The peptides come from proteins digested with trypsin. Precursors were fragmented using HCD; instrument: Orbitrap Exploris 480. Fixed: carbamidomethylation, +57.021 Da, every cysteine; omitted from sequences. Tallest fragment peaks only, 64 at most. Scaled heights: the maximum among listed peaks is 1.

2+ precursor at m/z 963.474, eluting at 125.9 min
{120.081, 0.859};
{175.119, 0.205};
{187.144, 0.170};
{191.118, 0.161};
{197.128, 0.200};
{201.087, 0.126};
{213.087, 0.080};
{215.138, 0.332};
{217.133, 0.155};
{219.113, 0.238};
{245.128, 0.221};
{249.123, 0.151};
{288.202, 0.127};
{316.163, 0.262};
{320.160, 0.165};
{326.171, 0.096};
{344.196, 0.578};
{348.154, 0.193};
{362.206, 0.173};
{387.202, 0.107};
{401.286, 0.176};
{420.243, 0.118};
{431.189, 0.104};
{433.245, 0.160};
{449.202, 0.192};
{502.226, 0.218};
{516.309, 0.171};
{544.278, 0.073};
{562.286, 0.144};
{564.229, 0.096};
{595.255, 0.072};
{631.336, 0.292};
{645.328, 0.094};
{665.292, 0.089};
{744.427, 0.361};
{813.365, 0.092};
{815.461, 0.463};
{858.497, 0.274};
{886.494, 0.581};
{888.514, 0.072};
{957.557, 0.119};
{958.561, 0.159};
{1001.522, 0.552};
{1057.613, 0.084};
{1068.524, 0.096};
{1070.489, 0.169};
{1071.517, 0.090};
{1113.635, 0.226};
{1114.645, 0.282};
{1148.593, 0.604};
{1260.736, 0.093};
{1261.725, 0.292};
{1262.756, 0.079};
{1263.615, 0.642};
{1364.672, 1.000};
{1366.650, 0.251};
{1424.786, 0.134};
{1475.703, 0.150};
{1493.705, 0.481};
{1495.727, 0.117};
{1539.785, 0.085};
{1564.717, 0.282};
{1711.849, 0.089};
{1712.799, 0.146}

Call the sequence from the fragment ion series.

Charge 2+ and m/z 963.474 put the neutral mass of the precursor at 1924.933 Da.

Series: y; read from: C-terminus; start: water plus a proton (19.018):
y1 175.119: +156.101 = R
y2 288.202: +113.083 = L/I
y3 401.286: +113.084 = L/I
y4 516.309: +115.023 = D
y5 631.336: +115.027 = D
y6 744.427: +113.091 = L/I
y7 815.461: +71.034 = A
y8 886.494: +71.033 = A
y9 1001.522: +115.028 = D
y10 1148.593: +147.071 = F
y11 1263.615: +115.022 = D
y12 1364.672: +101.057 = T
y13 1493.705: +129.033 = E
Gap from the last y ion to MH+: 432.24 = unidentified residues

b series read N-terminus first; origin at a proton (1.007):
b2 215.138: +214.131 = a gap that could be L/I + T
b3 362.206: +147.068 = F
b4 433.245: +71.039 = A
b5 562.286: +129.041 = E

That gives [gap 214.131]FAETDFDAALDDLLR; these steps do not settle the rest. Each L may be isoleucine.

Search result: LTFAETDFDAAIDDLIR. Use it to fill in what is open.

LT accounts for the 214.131 gap (calc. 214.132).
Whole peptide: calculated 1924.942 Da, measured 1924.933.

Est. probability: 0.99
Peak annotations: 120.081 -> immonium F, 175.119 -> y1, 187.144 -> a2, 191.118 -> FA-CO internal, 197.128 -> b2-H2O, 201.087 -> AE internal, 215.138 -> b2, 219.113 -> FA internal, 249.123 -> TF internal, 288.202 -> y2, 320.160 -> TFA internal, 344.196 -> b3-H2O, 348.154 -> FAE internal, 362.206 -> b3, 401.286 -> y3, 433.245 -> b4, 449.202 -> TFAE internal, 516.309 -> y4, 544.278 -> b5-H2O, 562.286 -> b5, 631.336 -> y5, 645.328 -> b6-H2O, 744.427 -> y6, 815.461 -> y7, 886.494 -> y8, 1001.522 -> y9, 1148.593 -> y10, 1263.615 -> y11, 1364.672 -> y12, 1475.703 -> y13-H2O, 1493.705 -> y13